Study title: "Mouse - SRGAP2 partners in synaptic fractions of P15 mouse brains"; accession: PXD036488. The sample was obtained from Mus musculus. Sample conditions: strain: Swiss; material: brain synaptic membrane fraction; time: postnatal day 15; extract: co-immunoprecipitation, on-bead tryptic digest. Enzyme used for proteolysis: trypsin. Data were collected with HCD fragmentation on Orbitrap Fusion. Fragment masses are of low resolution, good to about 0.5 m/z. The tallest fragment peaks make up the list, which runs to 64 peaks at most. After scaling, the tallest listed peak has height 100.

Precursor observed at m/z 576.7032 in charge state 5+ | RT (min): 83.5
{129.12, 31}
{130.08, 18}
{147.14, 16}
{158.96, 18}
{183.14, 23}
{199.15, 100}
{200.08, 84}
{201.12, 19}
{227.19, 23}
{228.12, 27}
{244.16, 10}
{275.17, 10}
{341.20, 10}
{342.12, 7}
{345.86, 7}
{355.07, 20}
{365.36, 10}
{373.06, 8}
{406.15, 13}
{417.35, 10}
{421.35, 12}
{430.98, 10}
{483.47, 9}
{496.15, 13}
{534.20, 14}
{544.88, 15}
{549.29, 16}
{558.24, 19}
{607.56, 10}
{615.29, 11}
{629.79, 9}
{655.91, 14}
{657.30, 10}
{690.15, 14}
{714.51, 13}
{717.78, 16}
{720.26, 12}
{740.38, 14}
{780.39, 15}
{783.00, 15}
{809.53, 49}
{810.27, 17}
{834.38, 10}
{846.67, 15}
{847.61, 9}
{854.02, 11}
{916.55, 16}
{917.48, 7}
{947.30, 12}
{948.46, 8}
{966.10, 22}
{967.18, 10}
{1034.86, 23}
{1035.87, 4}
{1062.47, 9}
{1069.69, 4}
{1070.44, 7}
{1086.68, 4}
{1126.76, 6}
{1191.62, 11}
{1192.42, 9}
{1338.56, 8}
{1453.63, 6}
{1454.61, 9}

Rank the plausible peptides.
1. IINLSSLAHVAGHIDFEDLNWQMKK (prob. 0.99)

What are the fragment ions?
a2 (199.15), y21+++ (809.53), y1-H2O (129.12), y17++ (1034.86), b2 (227.19), y16++ (966.10), immonium W (158.96), y1 (147.14), y15++ (916.55), b21+++ (783.00), y17+++ (690.15), y4 (534.20), y3 (406.15), y5 (720.26), y7 (947.30), y9 (1191.62), y6 (834.38), y2 (275.17), b13++ (657.30), b3 (341.20), y8 (1062.47), y9 isotope (1192.42), y10 (1338.56), y7 isotope (948.46), y18++ (1070.44), y19++ (1126.76), y11 (1453.63)

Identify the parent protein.
Retinol dehydrogenase 13 (Rdh13, Q8CEE7), residues 169 to 193.

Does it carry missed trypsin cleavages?
1 in total, after K24.

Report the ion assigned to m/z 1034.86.
The peak at m/z 1034.86 is y17++: the last 17 residues (HVAGHIDFEDLNWQMKK), charge 2+.